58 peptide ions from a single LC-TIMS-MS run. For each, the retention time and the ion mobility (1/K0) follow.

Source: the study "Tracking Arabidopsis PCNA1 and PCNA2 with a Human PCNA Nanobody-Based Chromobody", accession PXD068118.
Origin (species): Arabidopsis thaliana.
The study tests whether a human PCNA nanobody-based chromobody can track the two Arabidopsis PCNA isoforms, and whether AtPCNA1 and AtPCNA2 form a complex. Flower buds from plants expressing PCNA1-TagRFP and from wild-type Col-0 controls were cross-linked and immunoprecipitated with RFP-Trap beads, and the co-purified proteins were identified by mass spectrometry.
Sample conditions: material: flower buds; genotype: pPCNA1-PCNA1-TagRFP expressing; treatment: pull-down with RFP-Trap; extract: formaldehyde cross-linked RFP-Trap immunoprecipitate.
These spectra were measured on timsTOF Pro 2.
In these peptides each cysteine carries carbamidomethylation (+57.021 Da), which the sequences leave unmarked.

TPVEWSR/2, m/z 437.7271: 19.1 min, 1/K0 0.813
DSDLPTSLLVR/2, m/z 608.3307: 56.5 min, 1/K0 0.923
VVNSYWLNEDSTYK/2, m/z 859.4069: 41.6 min, 1/K0 1.059
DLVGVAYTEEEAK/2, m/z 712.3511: 36.0 min, 1/K0 1.008
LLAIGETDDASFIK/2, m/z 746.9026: 58.5 min, 1/K0 1.025
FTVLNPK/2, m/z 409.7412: 27.9 min, 1/K0 0.793
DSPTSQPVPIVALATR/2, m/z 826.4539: 59.9 min, 1/K0 1.058
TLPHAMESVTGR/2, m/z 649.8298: 22.7 min, 1/K0 0.960
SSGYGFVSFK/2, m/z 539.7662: 42.5 min, 1/K0 0.863
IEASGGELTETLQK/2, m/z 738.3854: 30.9 min, 1/K0 1.007
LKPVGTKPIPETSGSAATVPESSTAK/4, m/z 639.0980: 22.5 min, 1/K0 0.881
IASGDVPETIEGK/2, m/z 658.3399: 24.5 min, 1/K0 0.944
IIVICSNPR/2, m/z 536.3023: 27.9 min, 1/K0 0.888
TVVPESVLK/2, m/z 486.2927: 33.4 min, 1/K0 0.815
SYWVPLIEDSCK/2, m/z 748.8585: 62.4 min, 1/K0 0.991
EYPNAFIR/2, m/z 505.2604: 33.1 min, 1/K0 0.851
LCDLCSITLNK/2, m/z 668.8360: 42.1 min, 1/K0 0.965
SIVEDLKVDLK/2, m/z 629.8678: 49.3 min, 1/K0 0.964
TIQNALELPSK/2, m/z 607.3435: 37.7 min, 1/K0 0.907
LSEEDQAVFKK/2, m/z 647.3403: 17.2 min, 1/K0 0.962
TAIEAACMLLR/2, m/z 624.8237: 57.2 min, 1/K0 0.927
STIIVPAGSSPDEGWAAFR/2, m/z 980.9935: 62.9 min, 1/K0 1.143
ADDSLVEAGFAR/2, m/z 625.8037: 36.8 min, 1/K0 0.927
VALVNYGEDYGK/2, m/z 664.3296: 31.7 min, 1/K0 0.973
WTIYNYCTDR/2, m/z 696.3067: 40.3 min, 1/K0 0.955
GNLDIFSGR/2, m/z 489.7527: 41.2 min, 1/K0 0.821
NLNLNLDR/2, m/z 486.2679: 33.4 min, 1/K0 0.840
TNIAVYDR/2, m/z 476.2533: 18.7 min, 1/K0 0.814
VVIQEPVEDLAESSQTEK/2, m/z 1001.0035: 44.5 min, 1/K0 1.163
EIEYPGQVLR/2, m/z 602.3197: 37.9 min, 1/K0 0.896
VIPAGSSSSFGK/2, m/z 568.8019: 18.7 min, 1/K0 0.895
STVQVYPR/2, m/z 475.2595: 17.5 min, 1/K0 0.810
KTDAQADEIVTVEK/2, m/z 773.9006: 20.0 min, 1/K0 1.029
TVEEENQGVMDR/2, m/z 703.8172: 14.2 min, 1/K0 0.959
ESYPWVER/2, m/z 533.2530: 31.8 min, 1/K0 0.837
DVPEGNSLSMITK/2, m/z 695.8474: 39.5 min, 1/K0 0.965
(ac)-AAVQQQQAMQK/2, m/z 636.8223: 15.2 min, 1/K0 0.946
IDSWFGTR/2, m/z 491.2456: 39.3 min, 1/K0 0.822
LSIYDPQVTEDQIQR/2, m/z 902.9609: 45.0 min, 1/K0 1.081
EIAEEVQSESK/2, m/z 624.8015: 14.5 min, 1/K0 0.909
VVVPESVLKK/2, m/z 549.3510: 27.5 min, 1/K0 0.895
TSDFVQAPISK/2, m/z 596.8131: 28.8 min, 1/K0 0.904
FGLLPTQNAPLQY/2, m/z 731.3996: 71.7 min, 1/K0 1.009
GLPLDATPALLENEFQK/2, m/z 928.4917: 71.0 min, 1/K0 1.110
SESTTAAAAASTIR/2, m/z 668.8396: 18.2 min, 1/K0 0.978
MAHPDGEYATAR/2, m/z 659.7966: 12.5 min, 1/K0 0.956
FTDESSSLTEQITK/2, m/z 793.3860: 32.8 min, 1/K0 1.032
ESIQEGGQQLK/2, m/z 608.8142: 14.2 min, 1/K0 0.910
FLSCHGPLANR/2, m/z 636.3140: 21.9 min, 1/K0 0.937
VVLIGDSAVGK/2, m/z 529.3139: 33.8 min, 1/K0 0.862
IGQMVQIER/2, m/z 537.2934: 27.3 min, 1/K0 0.856
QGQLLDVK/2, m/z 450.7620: 25.0 min, 1/K0 0.802
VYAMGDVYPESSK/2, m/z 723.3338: 31.0 min, 1/K0 0.999
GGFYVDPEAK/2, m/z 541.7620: 28.8 min, 1/K0 0.904
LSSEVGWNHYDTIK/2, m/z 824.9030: 33.2 min, 1/K0 1.077
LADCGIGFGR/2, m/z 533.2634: 30.4 min, 1/K0 0.857
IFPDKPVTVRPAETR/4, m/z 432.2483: 24.4 min, 1/K0 0.825
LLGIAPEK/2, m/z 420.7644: 32.2 min, 1/K0 0.787